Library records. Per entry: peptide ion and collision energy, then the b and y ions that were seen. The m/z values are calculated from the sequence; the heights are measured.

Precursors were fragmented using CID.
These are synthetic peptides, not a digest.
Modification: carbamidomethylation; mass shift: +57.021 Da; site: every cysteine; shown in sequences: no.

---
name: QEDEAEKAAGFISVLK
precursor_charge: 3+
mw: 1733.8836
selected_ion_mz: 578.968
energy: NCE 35
mzs: [180.136, 258.108, 260.197, 280.194, 353.729, 359.265, 373.135, 382.239, 415.680, 417.758, 446.297, 451.199, 453.276, 486.717, 502.178, 515.228, 517.324, 559.381, 573.215, 581.845, 588.762, 617.364, 645.304, 681.885, 702.258, 706.450, 738.354, 739.398, 763.471, 794.896, 803.920, 830.353, 834.508, 901.390, 905.545, 972.427, 1029.448, 1033.641, 1176.517, 1233.720]
intensities: [1, 2, 1, 1, 2, 1, 1, 2, 1, 1, 5, 2, 1, 4, 2, 3, 49, 13, 100, 1, 1, 6, 1, 3, 2, 5, 1, 8, 20, 2, 2, 1, 6, 1, 3, 1, 1, 1, 1, 1]
label: ["y(3)^2", "b(2)", "y(2)", "y(5)^2", "y(6)^2", "y(3)", "b(3)", "y(7)^2", "b(7)^2", "y(8)^2", "y(4)", "b(8)^2", "y(9)^2", "b(9)^2", "b(4)", "b(10)^2", "y(10)^2", "y(5)", "b(5)", "y(11)^2", "b(11)^2", "y(12)^2", "b(12)^2", "y(13)^2", "b(6)", "y(6)", "b(14)^2", "y(14)^2", "y(7)", "b(15)^2", "y(15)^2", "b(7)", "y(8)", "b(8)", "y(9)", "b(9)", "b(10)", "y(10)", "b(11)", "y(12)"]

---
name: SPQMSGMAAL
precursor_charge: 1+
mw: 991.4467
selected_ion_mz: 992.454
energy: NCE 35
mzs: [313.151, 444.191, 462.238, 531.223, 549.270, 588.245, 680.311, 719.285, 790.322, 808.369, 861.359, 905.422]
intensities: [1, 6, 1, 7, 5, 5, 5, 21, 61, 8, 100, 3]
label: ["b(3)", "b(4)", "y(5)", "b(5)", "y(6)", "b(6)", "y(7)", "b(7)", "b(8)", "y(8)", "b(9)", "y(9)"]

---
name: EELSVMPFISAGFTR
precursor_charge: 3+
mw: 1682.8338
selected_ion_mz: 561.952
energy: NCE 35
mzs: [175.119, 212.121, 259.092, 276.150, 276.167, 319.666, 372.177, 376.208, 423.235, 459.209, 480.257, 498.269, 551.294, 558.277, 563.789, 613.324, 638.326, 656.840, 689.317, 713.382, 751.410, 777.903, 786.370, 898.478, 933.439, 995.531, 1046.523, 1133.555, 1261.613]
intensities: [6, 2, 8, 10, 10, 10, 4, 22, 39, 10, 76, 100, 49, 1, 1, 40, 71, 78, 20, 31, 17, 3, 7, 11, 15, 14, 3, 1, 1]
label: ["y(1)", "y(3)^2", "b(2)", "y(5)^2", "y(2)", "y(6)^2", "b(3)", "y(7)^2", "y(3)", "b(4)", "y(4)", "y(9)^2", "y(5)", "b(5)", "y(10)^2", "y(11)^2", "y(6)", "y(12)^2", "b(6)", "y(13)^2", "y(7)", "y(14)^2", "b(7)", "y(8)", "b(8)", "y(9)", "b(9)", "b(10)", "b(12)"]

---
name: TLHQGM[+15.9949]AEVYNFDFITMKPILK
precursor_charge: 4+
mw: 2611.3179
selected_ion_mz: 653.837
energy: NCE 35
mzs: [187.144, 200.148, 215.139, 240.632, 243.828, 269.143, 277.510, 315.205, 342.660, 352.198, 364.228, 365.238, 373.281, 378.179, 415.762, 442.700, 451.593, 470.334, 472.304, 480.257, 489.607, 492.234, 537.278, 543.962, 545.838, 573.766, 576.985, 598.429, 603.352, 619.999, 630.788, 643.678, 676.886, 684.313, 692.690, 704.322, 729.469, 733.907, 747.355, 754.383, 755.350, 761.835, 815.439, 822.745, 830.517, 835.369, 864.973, 884.393, 891.911, 929.495, 943.601, 983.461, 1007.956, 1090.669, 1146.525, 1205.696, 1233.613]
intensities: [1, 1, 1, 1, 1, 1, 1, 1, 1, 2, 1, 1, 1, 4, 1, 20, 2, 4, 1, 1, 1, 21, 1, 18, 4, 4, 9, 1, 10, 3, 5, 5, 17, 5, 2, 2, 1, 38, 1, 3, 5, 2, 100, 1, 2, 6, 57, 9, 1, 11, 1, 7, 1, 1, 1, 1, 1]
label: ["y(3)^2", "y(5)^3", "b(2)", "b(4)^2", "y(6)^3", "b(5)^2", "y(7)^3", "y(8)^3", "b(6)^2", "b(3)", "y(9)^3", "y(6)^2", "y(3)", "b(7)^2", "y(7)^2", "b(8)^2", "y(11)^3", "y(4)", "y(8)^2", "b(4)", "y(12)^3", "b(9)^2", "b(5)", "y(13)^3", "y(9)^2", "b(10)^2", "y(14)^3", "y(5)", "y(10)^2", "y(15)^3", "b(11)^2", "y(16)^3", "y(11)^2", "b(6)", "y(17)^3", "b(12)^2", "y(6)", "y(12)^2", "b(19)^3", "y(19)^3", "b(7)", "b(13)^2", "y(13)^2", "b(21)^3", "y(7)", "b(14)^2", "y(14)^2", "b(8)", "b(15)^2", "y(15)^2", "y(8)", "b(9)", "b(17)^2", "y(9)", "b(10)", "y(10)", "b(21)^2"]

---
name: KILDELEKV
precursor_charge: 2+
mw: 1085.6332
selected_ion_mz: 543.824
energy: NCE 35
mzs: [242.186, 246.181, 300.174, 309.179, 355.270, 375.224, 421.237, 423.234, 470.297, 485.284, 488.308, 599.340, 617.350, 712.424, 732.377, 841.467, 845.461, 958.546, 969.562]
intensities: [11, 28, 1, 1, 16, 6, 2, 1, 47, 41, 21, 23, 37, 25, 28, 100, 88, 59, 21]
label: ["b(2)", "y(2)", "b(5)^2", "y(5)^2", "b(3)", "y(3)", "b(7)^2", "y(7)^2", "b(4)", "b(8)^2", "y(4)", "b(5)", "y(5)", "b(6)", "y(6)", "b(7)", "y(7)", "y(8)", "b(8)"]

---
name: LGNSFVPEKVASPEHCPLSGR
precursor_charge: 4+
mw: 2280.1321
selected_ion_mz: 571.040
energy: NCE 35
mzs: [171.113, 175.119, 232.140, 265.158, 276.138, 285.156, 319.152, 319.172, 345.174, 351.503, 372.188, 380.514, 404.193, 413.703, 432.257, 437.215, 478.224, 519.256, 522.928, 526.751, 529.309, 531.607, 536.295, 555.279, 571.814, 588.302, 605.785, 615.330, 618.325, 637.324, 655.320, 689.340, 704.349, 715.377, 719.367, 723.357, 728.378, 783.888, 826.399, 832.415, 844.420, 876.922, 881.949, 925.449, 955.441, 955.483, 972.515, 998.999, 1025.507, 1052.494, 1071.583, 1084.531, 1139.526, 1142.620, 1210.563, 1229.652, 1326.705, 1437.727, 1455.748]
intensities: [4, 1, 1, 1, 1, 4, 2, 2, 3, 1, 5, 1, 1, 8, 1, 1, 2, 5, 3, 9, 21, 3, 3, 74, 1, 31, 13, 1, 4, 37, 9, 6, 100, 1, 4, 92, 1, 2, 3, 21, 1, 1, 2, 1, 4, 4, 1, 1, 1, 1, 1, 1, 1, 1, 1, 1, 1, 1, 1]
label: ["b(2)", "y(1)", "y(2)", "y(5)^2", "y(7)^3", "b(3)", "y(8)^3", "y(3)", "y(6)^2", "y(9)^3", "b(4)", "y(10)^3", "y(11)^3", "y(7)^2", "y(4)", "y(12)^3", "y(8)^2", "b(5)", "y(14)^3", "y(9)^2", "y(5)", "b(15)^3", "b(10)^2", "y(15)^3", "b(11)^2", "y(16)^3", "y(11)^2", "b(12)^2", "b(6)", "y(17)^3", "y(12)^2", "y(6)", "y(19)^3", "b(7)", "y(13)^2", "y(20)^3", "b(14)^2", "y(14)^2", "y(7)", "y(15)^2", "b(8)", "b(16)^2", "y(16)^2", "b(17)^2", "y(8)", "y(17)^2", "b(9)", "y(18)^2", "b(19)^2", "y(9)", "b(10)", "y(20)^2", "y(10)", "b(11)", "y(11)", "b(12)", "b(13)", "y(13)", "b(14)"]

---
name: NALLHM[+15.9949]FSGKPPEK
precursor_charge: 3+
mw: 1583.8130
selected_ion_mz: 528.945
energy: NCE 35
mzs: [186.087, 187.108, 235.634, 275.161, 276.155, 299.171, 328.192, 348.679, 371.708, 373.208, 412.255, 422.213, 445.243, 465.729, 470.261, 518.760, 549.314, 558.287, 587.290, 598.356, 606.813, 643.832, 655.340, 655.377, 696.350, 700.374, 719.861, 735.892, 742.409, 843.418, 889.478, 930.450, 987.472, 1036.513, 1115.567]
intensities: [7, 1, 1, 1, 1, 17, 1, 1, 2, 1, 3, 1, 1, 2, 10, 10, 2, 1, 20, 1, 1, 43, 7, 7, 1, 100, 16, 8, 7, 1, 2, 3, 1, 2, 1]
label: ["b(2)", "y(3)^2", "y(4)^2", "b(5)^2", "y(2)", "b(3)", "y(6)^2", "b(6)^2", "y(7)^2", "y(3)", "b(4)", "b(7)^2", "y(8)^2", "b(8)^2", "y(4)", "y(9)^2", "b(5)", "b(10)^2", "y(10)^2", "y(5)", "b(11)^2", "y(11)^2", "b(12)^2", "y(6)", "b(6)", "y(12)^2", "b(13)^2", "y(13)^2", "y(7)", "b(7)", "y(8)", "b(8)", "b(9)", "y(9)", "b(10)"]

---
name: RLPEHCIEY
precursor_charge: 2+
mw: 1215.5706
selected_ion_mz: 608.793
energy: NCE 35
mzs: [182.081, 270.192, 311.124, 317.177, 361.152, 367.245, 397.192, 424.208, 453.734, 474.200, 496.288, 518.256, 584.238, 633.347, 721.297, 793.377, 850.340, 906.461, 947.393, 1035.504, 1060.477]
intensities: [1, 4, 1, 2, 1, 1, 26, 1, 20, 1, 6, 100, 4, 12, 3, 7, 1, 13, 5, 1, 1]
label: ["y(1)", "b(2)", "y(2)", "b(5)^2", "y(5)^2", "b(3)", "b(6)^2", "y(3)", "b(7)^2", "y(7)^2", "b(4)", "b(8)^2", "y(4)", "b(5)", "y(5)", "b(6)", "y(6)", "b(7)", "y(7)", "b(8)", "y(8)"]

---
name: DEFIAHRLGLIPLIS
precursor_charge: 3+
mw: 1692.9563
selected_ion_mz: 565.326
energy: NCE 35
mzs: [219.134, 245.077, 332.218, 357.166, 392.145, 429.271, 435.217, 491.326, 491.759, 505.229, 520.270, 542.355, 576.266, 576.812, 595.374, 633.354, 655.439, 681.880, 712.460, 713.325, 725.451, 738.422, 794.964, 825.544, 869.426, 981.646, 982.510, 1039.532, 1118.704, 1152.616, 1189.742, 1265.700, 1475.837]
intensities: [3, 1, 1, 1, 1, 2, 1, 1, 1, 1, 1, 1, 1, 1, 1, 9, 1, 1, 1, 1, 1, 100, 92, 1, 1, 1, 1, 1, 1, 1, 1, 1, 1]
label: ["y(2)", "b(2)", "y(3)", "b(6)^2", "b(3)", "y(4)", "b(7)^2", "y(9)^2", "b(8)^2", "b(4)", "b(9)^2", "y(5)", "b(5)", "b(10)^2", "y(11)^2", "b(11)^2", "y(6)", "b(12)^2", "y(7)", "b(6)", "y(13)^2", "b(13)^2", "b(14)^2", "y(8)", "b(7)", "y(9)", "b(8)", "b(9)", "y(10)", "b(10)", "y(11)", "b(11)", "b(13)"]

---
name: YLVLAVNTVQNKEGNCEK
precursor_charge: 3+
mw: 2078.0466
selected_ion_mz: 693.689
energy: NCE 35
mzs: [276.155, 277.155, 304.129, 376.223, 432.698, 436.186, 489.307, 489.719, 550.229, 553.748, 560.344, 603.283, 607.250, 653.806, 659.413, 672.388, 710.828, 736.293, 736.909, 760.362, 765.420, 773.456, 795.881, 822.441, 852.423, 864.388, 874.503, 901.957, 902.457, 958.499, 966.978, 973.572, 978.431, 1101.630, 1106.490, 1205.558, 1215.673, 1306.606, 1420.649, 1529.832]
intensities: [1, 12, 1, 7, 1, 1, 4, 4, 1, 1, 5, 3, 2, 2, 4, 3, 9, 1, 2, 25, 1, 1, 42, 1, 60, 1, 1, 100, 100, 4, 1, 1, 1, 1, 1, 1, 1, 1, 1, 1]
label: ["y(2)", "b(2)", "y(5)^2", "b(3)", "y(7)^2", "y(3)", "b(4)", "y(8)^2", "y(4)", "y(9)^2", "b(5)", "y(10)^2", "y(5)", "y(11)^2", "b(6)", "b(12)^2", "y(12)^2", "y(6)", "b(13)^2", "y(13)^2", "b(14)^2", "b(7)", "y(14)^2", "b(15)^2", "y(15)^2", "y(7)", "b(8)", "y(16)^2", "b(16)^2", "y(17)^2", "b(17)^2", "b(9)", "y(8)", "b(10)", "y(9)", "y(10)", "b(11)", "y(11)", "y(12)", "b(14)"]

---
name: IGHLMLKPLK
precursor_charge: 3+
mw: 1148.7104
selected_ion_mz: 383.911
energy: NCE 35
mzs: [147.113, 171.113, 179.128, 211.132, 243.176, 260.197, 276.652, 299.718, 308.172, 333.194, 357.250, 365.238, 397.241, 421.256, 421.780, 445.768, 485.345, 490.310, 502.310, 518.820, 552.296, 598.429, 665.380, 729.469, 793.475, 842.553, 890.528]
intensities: [4, 5, 1, 1, 1, 1, 1, 2, 7, 1, 17, 3, 2, 2, 8, 2, 3, 29, 11, 100, 5, 4, 10, 4, 2, 3, 1]
label: ["y(1)", "b(2)", "y(3)^2", "b(4)^2", "y(4)^2", "y(2)", "b(5)^2", "y(5)^2", "b(3)", "b(6)^2", "y(3)", "y(6)^2", "b(7)^2", "b(4)", "y(7)^2", "b(8)^2", "y(4)", "y(8)^2", "b(9)^2", "y(9)^2", "b(5)", "y(5)", "b(6)", "y(6)", "b(7)", "y(7)", "b(8)"]